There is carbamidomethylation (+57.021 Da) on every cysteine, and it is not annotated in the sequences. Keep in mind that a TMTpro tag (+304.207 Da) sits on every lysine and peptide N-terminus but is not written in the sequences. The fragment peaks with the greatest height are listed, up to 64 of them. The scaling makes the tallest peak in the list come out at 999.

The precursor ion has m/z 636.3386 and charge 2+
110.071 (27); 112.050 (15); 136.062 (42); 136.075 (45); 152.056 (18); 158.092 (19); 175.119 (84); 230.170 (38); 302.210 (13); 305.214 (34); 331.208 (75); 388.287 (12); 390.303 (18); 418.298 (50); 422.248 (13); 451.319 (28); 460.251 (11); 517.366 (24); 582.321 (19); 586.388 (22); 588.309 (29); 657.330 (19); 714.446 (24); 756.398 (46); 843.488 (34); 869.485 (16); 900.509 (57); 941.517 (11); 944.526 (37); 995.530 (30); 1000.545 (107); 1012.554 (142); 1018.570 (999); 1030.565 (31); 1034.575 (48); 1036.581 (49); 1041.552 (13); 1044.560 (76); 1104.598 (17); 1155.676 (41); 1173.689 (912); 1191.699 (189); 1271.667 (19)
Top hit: LVS[+79.9663]QEGVR
Posterior probability: 0.90
Other candidates: none close
Mods: phosphorylation on S3 | Calculated mass: 1270.6607 Da | Precursor mass error: +1.5 ppm | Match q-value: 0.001 | Organism: Rattus norvegicus | Neutral mass: 1270.663 Da
Peak labels: 158.092 is y1-NH3; 175.119 is y1; 305.214 is whole tag; 331.208 is y3; 390.303 is a1; 418.298 is b1; 460.251 is y4; 517.366 is b2; 586.388 is b3-H3PO4; 588.309 is y5; 657.330 is y6-H3PO4; 714.446 is b4-H3PO4; 756.398 is y7-H3PO4; 843.488 is b5-H3PO4; 900.509 is b6-H3PO4; 1271.667 is prec

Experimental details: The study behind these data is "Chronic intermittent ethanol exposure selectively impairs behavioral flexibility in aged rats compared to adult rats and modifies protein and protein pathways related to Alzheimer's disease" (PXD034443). Source organism: Rattus norvegicus. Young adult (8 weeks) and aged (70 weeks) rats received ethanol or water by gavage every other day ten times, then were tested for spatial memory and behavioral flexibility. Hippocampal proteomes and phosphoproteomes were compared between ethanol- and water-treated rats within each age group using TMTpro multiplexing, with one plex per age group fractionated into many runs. Conditions of this sample: material: hippocampus; time: young adult (8 weeks old at start); extract: phosphopeptide enrichment; tmt mix: ethanol gavage and water gavage rats; fraction: 10. Enzymatic digestion was performed using trypsin. These spectra were measured on Q Exactive HF.